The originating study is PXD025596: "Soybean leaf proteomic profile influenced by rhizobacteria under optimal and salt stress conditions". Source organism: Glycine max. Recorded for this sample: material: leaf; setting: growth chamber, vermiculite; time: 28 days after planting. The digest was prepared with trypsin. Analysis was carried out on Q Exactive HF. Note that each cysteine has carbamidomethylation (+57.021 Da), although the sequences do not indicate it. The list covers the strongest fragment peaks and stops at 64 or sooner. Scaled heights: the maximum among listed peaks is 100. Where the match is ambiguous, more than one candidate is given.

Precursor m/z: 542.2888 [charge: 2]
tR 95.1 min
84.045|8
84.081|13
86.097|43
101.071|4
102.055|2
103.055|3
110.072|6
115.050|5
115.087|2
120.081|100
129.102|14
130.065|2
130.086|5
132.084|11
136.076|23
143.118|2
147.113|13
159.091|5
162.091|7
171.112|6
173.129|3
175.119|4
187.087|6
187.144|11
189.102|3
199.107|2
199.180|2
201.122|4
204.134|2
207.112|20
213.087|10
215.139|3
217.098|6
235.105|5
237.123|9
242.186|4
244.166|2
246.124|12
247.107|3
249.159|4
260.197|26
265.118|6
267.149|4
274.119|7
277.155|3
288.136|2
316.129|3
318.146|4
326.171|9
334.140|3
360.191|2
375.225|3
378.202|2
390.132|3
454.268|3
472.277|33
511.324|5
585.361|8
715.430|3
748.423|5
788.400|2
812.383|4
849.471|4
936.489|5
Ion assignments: 147.113 (y1), 260.197 (y2), 375.225 (y3), 472.277 (y4), 585.361 (y5), 748.423 (y6), 849.471 (y7), 235.105 (b2), 129.102 (y1-H2O), 130.086 (y1-NH3), 242.186 (y2-H2O), 454.268 (y4-H2O), 217.098 (b2-H2O), 318.146 (b3-H2O), 207.112 (a2), 213.087 (internal PD), 237.123 (internal TY-CO), 247.107 (internal TY-H2O), 249.159 (internal YL-CO), 265.118 (internal TY), 277.155 (internal YL), 326.171 (internal LPD), 360.191 (internal TYL-H2O), 378.202 (internal TYL), 84.081 (K-NH3 immonium), 86.097 (L/I immonium), 120.081 (F immonium), 136.076 (Y immonium)
Putative peptide: FSTYLPDLK, tentative; else FSTYLPDIK, tentative
These differ only by I and L, which have the same mass.
Observed mass: 1082.563 Da